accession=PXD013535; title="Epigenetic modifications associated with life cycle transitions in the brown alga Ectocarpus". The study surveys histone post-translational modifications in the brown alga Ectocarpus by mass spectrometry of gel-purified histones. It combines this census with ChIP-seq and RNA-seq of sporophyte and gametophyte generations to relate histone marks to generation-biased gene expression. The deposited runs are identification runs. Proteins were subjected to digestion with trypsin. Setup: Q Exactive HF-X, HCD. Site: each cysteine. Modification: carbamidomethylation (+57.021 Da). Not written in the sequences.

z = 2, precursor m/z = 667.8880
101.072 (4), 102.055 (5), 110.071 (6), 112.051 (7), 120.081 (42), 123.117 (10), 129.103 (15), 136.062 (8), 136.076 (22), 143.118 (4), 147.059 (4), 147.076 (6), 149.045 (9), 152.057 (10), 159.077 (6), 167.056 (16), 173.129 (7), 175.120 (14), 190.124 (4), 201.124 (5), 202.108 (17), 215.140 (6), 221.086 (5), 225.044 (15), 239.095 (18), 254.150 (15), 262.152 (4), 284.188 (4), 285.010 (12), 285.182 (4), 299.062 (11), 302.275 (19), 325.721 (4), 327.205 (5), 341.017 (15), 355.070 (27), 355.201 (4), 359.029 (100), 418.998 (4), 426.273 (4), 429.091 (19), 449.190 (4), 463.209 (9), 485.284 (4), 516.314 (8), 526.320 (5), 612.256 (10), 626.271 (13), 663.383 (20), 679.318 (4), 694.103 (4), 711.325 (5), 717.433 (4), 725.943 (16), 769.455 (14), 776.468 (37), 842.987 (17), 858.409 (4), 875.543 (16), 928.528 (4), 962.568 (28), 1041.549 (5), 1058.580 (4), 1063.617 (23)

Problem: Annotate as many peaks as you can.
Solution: 120.081 is immonium F; 776.468 is y6; 962.568 is y8; 1063.617 is y9; 663.383 is y5; 875.543 is y7; 254.150 is b3-18; 175.120 is y1; 516.314 is y4; 159.077 is b2; 102.055 is immonium E; 355.201 is b4-18

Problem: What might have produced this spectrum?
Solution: ASLTSVLFELVR
Assignment confidence: 99%
Next best: none

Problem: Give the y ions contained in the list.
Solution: y1, y4, y5, y6, y7, y8 and y9.